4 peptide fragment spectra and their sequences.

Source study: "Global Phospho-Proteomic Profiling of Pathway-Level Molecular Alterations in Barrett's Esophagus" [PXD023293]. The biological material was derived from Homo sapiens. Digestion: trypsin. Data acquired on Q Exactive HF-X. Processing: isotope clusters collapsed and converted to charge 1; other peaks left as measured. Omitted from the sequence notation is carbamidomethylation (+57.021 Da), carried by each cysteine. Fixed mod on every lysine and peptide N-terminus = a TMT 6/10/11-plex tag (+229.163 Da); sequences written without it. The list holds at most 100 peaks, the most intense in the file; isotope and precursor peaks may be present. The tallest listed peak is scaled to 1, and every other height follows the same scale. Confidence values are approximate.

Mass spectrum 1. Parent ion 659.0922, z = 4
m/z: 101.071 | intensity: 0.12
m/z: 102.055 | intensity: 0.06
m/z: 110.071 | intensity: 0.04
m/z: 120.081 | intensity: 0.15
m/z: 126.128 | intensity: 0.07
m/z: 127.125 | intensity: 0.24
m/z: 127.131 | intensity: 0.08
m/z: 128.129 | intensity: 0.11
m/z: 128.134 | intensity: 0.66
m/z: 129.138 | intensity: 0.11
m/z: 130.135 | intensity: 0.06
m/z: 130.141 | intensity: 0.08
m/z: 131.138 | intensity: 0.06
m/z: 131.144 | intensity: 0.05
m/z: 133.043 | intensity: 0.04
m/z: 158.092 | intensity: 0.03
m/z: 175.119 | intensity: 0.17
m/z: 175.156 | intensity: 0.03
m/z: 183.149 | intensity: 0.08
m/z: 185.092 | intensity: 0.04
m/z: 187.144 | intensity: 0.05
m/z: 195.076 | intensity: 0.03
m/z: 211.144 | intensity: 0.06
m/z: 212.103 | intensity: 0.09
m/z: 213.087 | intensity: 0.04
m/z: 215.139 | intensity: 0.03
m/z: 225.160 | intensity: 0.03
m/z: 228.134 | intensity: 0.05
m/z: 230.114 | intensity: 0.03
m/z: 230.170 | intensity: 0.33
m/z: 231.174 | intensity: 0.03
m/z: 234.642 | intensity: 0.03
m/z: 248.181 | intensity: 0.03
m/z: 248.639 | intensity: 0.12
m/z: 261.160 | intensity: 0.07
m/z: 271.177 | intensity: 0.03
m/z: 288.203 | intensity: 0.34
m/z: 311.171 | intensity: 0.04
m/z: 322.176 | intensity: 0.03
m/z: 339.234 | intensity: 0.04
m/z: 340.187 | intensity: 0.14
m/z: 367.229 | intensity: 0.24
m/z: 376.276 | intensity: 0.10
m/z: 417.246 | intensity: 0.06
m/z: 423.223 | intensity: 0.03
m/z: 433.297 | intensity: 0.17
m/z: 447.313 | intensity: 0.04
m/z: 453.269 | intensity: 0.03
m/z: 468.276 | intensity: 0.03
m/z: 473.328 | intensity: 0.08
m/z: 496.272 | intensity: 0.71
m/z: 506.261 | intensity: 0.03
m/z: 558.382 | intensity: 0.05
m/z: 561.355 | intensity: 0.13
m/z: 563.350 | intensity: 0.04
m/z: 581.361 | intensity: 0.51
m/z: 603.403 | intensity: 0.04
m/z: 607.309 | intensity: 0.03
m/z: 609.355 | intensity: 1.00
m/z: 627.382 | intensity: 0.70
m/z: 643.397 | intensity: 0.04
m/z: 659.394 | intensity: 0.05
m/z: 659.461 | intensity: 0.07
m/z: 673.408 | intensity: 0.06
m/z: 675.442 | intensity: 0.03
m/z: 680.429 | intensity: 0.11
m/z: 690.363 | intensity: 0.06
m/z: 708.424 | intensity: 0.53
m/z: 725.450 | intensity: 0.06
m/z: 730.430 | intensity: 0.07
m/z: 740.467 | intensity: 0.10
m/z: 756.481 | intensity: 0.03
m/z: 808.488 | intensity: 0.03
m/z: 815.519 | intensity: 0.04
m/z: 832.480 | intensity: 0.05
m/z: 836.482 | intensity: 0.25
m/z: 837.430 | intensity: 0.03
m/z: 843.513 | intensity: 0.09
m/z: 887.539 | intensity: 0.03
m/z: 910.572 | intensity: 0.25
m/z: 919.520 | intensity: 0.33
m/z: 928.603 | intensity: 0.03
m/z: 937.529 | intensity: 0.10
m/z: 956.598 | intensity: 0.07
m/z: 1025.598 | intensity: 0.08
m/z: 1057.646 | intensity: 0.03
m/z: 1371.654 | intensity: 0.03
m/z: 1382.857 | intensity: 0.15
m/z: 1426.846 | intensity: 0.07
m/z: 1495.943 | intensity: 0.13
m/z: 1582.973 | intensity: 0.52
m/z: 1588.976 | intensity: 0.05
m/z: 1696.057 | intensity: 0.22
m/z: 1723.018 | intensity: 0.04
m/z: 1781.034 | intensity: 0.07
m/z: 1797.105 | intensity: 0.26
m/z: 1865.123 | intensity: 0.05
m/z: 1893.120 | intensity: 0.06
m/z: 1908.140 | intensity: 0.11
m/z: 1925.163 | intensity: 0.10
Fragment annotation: 376.276 -> y1; 433.297 -> y2; 603.403 -> y4; 417.246 -> y6++; 690.363 -> b5; 837.430 -> b6; 1371.654 -> b10; 101.071 -> imm. Q; 102.055 -> imm. E; 120.081 -> imm. F; 133.043 -> imm. C(cam); 230.170 -> whole tag; 126.128 -> reporter; 127.125 -> reporter; 127.131 -> reporter; 128.129 -> reporter; 128.134 -> reporter; 129.138 -> reporter; 130.135 -> reporter; 130.141 -> reporter; 131.138 -> reporter; 131.144 -> reporter; 231.174 -> whole tag M+1
Match: STSQGFCFNILCVGETGIGK
Certainty: 90%
Theoretical neutral mass: 2632.3395 Da | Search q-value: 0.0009 | Order not fixed by the main ion series: S1-G5, C7-I10, L11-G14, E15-T16, G17-I18

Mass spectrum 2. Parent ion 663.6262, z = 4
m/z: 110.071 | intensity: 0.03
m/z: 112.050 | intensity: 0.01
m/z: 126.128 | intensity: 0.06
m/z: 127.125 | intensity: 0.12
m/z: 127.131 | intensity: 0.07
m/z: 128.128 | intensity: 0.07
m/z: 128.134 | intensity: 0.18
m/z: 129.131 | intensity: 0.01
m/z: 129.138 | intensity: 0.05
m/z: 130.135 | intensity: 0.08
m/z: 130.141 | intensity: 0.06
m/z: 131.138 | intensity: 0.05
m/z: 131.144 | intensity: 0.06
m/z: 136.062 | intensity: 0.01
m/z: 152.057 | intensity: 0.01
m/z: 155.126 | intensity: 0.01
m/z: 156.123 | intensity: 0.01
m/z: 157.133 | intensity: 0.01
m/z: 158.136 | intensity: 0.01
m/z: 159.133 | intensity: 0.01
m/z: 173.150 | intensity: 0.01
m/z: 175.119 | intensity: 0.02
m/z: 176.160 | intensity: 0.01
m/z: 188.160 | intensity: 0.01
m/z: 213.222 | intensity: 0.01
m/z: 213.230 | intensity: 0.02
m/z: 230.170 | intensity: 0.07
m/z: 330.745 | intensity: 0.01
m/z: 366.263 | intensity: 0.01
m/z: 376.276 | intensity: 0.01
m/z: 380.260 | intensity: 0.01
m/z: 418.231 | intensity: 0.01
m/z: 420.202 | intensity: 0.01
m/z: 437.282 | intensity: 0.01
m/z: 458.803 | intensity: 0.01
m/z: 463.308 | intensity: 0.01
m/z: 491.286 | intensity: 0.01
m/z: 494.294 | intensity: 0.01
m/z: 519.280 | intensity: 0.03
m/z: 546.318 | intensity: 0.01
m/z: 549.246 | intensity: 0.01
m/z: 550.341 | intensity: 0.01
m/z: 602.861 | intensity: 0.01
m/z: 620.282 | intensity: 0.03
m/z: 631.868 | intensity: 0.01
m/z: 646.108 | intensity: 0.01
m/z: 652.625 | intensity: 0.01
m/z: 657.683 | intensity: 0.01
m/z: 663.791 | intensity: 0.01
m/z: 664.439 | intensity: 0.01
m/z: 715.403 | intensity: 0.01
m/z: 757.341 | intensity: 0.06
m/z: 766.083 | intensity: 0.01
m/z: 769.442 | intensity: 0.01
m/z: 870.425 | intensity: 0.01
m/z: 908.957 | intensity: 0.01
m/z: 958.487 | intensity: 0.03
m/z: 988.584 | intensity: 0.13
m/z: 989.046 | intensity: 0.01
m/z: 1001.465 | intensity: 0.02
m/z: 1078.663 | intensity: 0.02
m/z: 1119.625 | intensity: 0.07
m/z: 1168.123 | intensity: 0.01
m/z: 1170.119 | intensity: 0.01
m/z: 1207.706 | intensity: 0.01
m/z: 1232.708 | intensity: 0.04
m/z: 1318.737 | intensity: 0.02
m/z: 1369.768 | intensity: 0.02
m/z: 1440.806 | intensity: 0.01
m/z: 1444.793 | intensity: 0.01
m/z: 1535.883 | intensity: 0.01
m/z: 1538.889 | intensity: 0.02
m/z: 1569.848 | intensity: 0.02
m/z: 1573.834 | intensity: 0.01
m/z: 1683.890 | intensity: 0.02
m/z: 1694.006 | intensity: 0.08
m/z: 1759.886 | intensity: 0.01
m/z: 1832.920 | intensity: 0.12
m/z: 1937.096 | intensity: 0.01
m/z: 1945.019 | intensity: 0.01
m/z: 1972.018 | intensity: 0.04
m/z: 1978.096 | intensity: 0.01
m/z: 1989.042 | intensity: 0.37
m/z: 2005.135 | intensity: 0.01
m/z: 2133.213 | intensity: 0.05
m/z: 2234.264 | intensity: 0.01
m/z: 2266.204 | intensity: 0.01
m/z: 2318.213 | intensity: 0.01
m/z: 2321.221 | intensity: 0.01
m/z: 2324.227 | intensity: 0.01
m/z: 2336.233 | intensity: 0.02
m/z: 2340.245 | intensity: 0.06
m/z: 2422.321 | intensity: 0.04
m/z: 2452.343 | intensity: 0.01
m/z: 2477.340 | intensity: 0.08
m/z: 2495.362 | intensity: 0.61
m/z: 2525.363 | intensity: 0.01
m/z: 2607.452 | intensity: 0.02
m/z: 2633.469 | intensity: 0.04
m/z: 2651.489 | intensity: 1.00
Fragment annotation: 376.276 -> y1; 463.308 -> y2; 550.341 -> y3; 1078.663 -> y6; 1207.706 -> y7; 1694.006 -> y9; 1937.096 -> y11; 2133.213 -> y13; 2234.264 -> y14; 418.231 -> b2; 519.280 -> b3; 715.403 -> b5; 958.487 -> b7; 1444.793 -> b9; 1573.834 -> b10; 1318.737 -> y8-H2O; 491.286 -> a3; 2651.489 -> prec; 230.170 -> whole tag; 126.128 -> reporter; 127.125 -> reporter; 127.131 -> reporter; 128.128 -> reporter; 128.134 -> reporter; 129.131 -> reporter; 129.138 -> reporter; 130.135 -> reporter; 130.141 -> reporter; 131.138 -> reporter; 131.144 -> reporter
Match: GMTPVQDKEEGKNSSK
Certainty: 90%
Theoretical neutral mass: 2650.4771 Da | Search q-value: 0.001 | Order not fixed by the main ion series: G1-M2, P4-V5, Q6-D7, K8-E9, G11-N13

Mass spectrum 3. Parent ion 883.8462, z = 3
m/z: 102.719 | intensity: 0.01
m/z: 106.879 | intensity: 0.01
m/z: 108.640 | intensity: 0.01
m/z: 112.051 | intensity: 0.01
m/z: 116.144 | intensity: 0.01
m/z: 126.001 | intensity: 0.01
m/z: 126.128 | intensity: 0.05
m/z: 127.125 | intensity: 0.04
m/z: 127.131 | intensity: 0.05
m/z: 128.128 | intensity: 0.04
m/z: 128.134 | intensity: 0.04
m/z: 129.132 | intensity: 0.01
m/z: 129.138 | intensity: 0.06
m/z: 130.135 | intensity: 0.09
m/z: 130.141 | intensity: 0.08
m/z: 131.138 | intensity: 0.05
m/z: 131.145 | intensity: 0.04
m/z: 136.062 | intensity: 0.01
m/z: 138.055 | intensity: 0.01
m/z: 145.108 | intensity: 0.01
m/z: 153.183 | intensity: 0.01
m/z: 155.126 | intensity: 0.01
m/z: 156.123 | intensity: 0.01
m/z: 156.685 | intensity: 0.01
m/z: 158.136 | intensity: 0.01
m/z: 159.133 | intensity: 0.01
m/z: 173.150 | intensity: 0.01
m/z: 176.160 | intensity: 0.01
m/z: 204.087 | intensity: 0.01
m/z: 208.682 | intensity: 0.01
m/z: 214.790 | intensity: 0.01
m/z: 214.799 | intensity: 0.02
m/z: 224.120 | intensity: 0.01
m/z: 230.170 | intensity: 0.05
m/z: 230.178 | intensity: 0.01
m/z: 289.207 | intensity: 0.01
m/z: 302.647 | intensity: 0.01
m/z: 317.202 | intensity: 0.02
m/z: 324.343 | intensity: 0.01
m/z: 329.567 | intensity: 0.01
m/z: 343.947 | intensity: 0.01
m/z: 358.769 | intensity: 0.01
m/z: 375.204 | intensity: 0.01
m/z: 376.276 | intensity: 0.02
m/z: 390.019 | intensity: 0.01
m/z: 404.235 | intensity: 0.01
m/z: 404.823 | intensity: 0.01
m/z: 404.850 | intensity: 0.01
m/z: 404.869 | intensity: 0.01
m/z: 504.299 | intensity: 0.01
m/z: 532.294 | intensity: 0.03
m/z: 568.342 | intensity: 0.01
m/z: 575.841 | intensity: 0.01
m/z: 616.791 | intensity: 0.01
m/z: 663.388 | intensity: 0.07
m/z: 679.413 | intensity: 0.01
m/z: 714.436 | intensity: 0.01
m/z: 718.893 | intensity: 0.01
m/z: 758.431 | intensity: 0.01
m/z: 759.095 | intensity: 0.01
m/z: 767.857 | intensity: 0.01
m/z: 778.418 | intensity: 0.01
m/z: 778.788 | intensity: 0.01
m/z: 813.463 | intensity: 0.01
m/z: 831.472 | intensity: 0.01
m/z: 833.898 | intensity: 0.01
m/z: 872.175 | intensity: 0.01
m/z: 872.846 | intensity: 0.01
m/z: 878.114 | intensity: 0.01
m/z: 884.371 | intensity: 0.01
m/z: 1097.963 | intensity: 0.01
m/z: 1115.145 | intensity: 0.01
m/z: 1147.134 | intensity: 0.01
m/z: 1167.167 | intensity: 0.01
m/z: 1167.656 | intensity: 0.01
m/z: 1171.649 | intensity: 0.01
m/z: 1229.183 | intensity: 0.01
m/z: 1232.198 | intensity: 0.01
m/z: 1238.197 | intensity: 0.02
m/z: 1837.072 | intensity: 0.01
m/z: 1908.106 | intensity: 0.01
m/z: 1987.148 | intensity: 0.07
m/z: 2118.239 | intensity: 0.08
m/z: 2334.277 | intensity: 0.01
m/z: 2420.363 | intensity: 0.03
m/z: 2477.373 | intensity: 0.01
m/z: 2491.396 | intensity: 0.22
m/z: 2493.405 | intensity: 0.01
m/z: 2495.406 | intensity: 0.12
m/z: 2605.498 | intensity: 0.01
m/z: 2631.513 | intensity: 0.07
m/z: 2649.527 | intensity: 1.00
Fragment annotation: 376.276 -> y1; 663.388 -> y4; 778.418 -> y5; 568.342 -> y6++; 1837.072 -> y10; 1908.106 -> y11; 2118.239 -> y13; 1167.167 -> y15++; 317.202 -> b1; 404.235 -> b2; 532.294 -> b3; 813.463 -> b6; 1987.148 -> b12; 1115.145 -> y14-NH3++; 289.207 -> a1; 504.299 -> a3; 2649.527 -> prec; 230.170 -> whole tag; 126.128 -> reporter; 127.125 -> reporter; 127.131 -> reporter; 128.128 -> reporter; 128.134 -> reporter; 129.132 -> reporter; 129.138 -> reporter; 130.135 -> reporter; 130.141 -> reporter; 131.138 -> reporter; 131.145 -> reporter
Match: SSQPLASKQEKDGTEK
Certainty: 90%
Theoretical neutral mass: 2648.5156 Da | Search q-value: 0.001 | Order not fixed by the main ion series: P4-L5, S7-E10, G13-E15

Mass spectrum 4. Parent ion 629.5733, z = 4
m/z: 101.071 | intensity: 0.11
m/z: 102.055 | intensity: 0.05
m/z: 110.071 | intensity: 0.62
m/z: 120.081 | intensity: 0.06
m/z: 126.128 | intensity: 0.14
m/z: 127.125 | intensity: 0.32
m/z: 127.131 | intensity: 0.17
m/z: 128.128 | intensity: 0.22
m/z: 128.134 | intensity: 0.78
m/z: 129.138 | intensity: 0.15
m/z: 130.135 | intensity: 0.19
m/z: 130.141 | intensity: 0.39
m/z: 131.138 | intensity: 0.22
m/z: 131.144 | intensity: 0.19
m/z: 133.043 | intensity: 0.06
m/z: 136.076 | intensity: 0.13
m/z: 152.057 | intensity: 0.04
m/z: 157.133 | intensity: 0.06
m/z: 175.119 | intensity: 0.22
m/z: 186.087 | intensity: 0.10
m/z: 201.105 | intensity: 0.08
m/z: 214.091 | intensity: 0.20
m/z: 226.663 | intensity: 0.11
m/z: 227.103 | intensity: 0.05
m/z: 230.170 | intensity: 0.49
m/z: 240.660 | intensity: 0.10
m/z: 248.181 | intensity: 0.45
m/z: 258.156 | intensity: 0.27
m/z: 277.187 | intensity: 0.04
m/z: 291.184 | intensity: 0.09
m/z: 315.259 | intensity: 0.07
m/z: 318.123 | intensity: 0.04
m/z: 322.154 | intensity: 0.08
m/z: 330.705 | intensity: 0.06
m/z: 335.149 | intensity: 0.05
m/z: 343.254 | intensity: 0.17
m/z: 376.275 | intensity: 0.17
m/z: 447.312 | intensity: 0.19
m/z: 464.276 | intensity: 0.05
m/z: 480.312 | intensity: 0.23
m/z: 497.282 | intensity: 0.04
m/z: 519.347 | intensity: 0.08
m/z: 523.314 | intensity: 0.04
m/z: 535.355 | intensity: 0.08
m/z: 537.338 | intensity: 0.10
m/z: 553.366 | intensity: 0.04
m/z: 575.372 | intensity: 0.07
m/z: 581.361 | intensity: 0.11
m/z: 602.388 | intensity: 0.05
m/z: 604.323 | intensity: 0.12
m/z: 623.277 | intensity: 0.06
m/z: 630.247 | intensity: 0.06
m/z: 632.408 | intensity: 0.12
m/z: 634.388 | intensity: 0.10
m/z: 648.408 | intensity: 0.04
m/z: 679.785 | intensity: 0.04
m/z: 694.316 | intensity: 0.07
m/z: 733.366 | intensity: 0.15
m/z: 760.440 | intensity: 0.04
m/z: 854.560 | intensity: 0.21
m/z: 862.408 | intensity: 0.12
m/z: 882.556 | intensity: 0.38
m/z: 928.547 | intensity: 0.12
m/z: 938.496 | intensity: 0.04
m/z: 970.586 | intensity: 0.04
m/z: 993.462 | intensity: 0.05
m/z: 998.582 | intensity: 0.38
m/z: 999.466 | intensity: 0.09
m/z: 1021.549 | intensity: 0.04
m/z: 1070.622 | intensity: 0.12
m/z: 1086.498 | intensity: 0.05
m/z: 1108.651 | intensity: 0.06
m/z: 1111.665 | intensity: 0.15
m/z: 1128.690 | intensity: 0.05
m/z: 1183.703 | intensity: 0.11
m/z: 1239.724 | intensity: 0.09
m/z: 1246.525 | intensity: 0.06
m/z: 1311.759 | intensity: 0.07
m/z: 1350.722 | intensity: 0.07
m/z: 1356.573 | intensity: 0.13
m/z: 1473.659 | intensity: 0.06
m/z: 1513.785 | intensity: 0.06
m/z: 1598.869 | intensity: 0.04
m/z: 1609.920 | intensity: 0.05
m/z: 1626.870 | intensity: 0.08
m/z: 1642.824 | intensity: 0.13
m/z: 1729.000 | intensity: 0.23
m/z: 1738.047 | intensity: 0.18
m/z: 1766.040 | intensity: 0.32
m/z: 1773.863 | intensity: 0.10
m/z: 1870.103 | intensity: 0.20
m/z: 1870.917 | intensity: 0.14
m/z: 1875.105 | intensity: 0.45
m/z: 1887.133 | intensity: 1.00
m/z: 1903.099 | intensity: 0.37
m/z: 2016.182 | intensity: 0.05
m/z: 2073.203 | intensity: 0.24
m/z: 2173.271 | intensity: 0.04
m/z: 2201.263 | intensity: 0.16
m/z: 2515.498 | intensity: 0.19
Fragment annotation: 175.119 -> y1; 322.154 -> y2; 343.254 -> b1; 480.312 -> b2; 240.660 -> b2++; 581.361 -> b3; 291.184 -> b3++; 938.496 -> b6; 258.156 -> y2-CH4SO; 623.277 -> y5-CH4SO; 694.316 -> y6-CH4SO; 993.462 -> y9-CH4SO; 1350.722 -> y10-CH4SO; 1513.785 -> y11-CH4SO; 1642.824 -> y12-CH4SO; 1773.863 -> y13-CH4SO; 1870.917 -> y14-CH4SO; 330.705 -> b4-H2O++; 1626.870 -> b10-H2O; 315.259 -> a1; 553.366 -> a3; 102.055 -> imm. E; 110.071 -> imm. H; 136.076 -> imm. Y; 230.170 -> whole tag; 126.128 -> reporter; 127.125 -> reporter; 127.131 -> reporter; 128.128 -> reporter; 128.134 -> reporter; 129.138 -> reporter; 130.135 -> reporter; 130.141 -> reporter; 131.138 -> reporter; 131.144 -> reporter
Match: IHTPMEYKGELASYDM[Oxidation]R
Certainty: 90%
Theoretical neutral mass: 2514.2653 Da | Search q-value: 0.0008 | Order not fixed by the main ion series: P4-E6, Y7-D15